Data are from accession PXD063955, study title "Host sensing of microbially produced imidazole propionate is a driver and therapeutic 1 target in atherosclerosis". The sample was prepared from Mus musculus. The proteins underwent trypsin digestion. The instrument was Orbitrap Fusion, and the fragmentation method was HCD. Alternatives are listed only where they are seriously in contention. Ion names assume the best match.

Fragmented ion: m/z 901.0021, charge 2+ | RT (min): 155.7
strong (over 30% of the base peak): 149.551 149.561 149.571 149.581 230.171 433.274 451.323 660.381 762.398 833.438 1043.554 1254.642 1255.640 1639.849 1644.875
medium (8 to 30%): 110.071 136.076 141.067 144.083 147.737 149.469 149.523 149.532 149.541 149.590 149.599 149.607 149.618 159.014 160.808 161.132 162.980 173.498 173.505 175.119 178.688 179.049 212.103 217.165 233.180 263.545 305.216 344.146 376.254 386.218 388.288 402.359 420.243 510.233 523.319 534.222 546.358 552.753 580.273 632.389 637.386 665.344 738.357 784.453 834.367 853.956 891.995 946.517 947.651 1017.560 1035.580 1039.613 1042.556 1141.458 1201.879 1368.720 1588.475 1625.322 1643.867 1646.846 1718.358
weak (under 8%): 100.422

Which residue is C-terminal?
K, lysine.

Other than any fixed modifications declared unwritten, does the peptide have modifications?
Yes. The peptide carries the following: a TMTpro tag on the N-terminus and a TMTpro tag on K12.

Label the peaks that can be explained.
b2	433.274
y1	451.323
b5	762.398
b6	833.438
tag ion	305.216
b7	946.517
y3	637.386
y7	1039.613
y10	1368.720
y4	784.453
prec-H2O++	891.995
b8	1017.560

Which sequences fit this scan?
{"[TMTpro]-GAVDDAIAFGEK[TMTpro]": "99%"}

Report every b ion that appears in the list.
b2, b5, b6, b7 and b8.

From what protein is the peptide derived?
Inactive tyrosine-protein kinase PEAK1 (Peak1, Q69Z38), residues 1118 to 1129.

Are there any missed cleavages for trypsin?
Count: 0.

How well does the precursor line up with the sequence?
Error -1.0 ppm vs. calculated m/z 901.0030.